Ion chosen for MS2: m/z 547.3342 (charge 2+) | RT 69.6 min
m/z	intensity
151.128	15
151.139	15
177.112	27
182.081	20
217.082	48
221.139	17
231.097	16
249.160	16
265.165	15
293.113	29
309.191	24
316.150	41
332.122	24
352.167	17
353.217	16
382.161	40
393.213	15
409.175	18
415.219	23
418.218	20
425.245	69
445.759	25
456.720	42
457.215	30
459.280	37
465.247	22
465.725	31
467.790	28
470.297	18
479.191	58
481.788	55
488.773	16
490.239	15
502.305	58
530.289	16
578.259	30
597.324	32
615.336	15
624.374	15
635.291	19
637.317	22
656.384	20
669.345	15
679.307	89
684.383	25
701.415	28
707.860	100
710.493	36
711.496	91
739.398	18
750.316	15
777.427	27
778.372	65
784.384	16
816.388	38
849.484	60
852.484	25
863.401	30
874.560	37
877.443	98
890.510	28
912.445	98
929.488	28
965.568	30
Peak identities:
- b(7)++, 425.245
- b(4)+, 470.297
- b(8)++, 481.788
- y(5)+, 624.374
- y(6)+, 739.398
- b(7)+, 849.484
- y(7)+, 852.484
- y(8)+, 965.568
Candidates:
- KLIDLEHLL | 90%
PTMs: none
Calculated mass: 1092.6543 Da
Intensity explained: 14%
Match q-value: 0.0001
From protein: E3 ubiquitin-protein ligase RNF168 (RNF168, Q8IYW5)

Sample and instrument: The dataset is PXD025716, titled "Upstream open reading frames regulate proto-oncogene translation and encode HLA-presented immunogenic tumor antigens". The sample is from Homo sapiens. Experimental condition: material: CD34-enriched hematopoietic progenitor cells from mobilized blood; clinical group: benign (no hematological malignancy); extract: HLA class I peptides (W6/32 immunoaffinity); method: nano-LC-MS/MS, Orbitrap Fusion Lumos, CID, positive. Proteolytic digestion was not part of the sample preparation. MS/MS fragmentation: CID.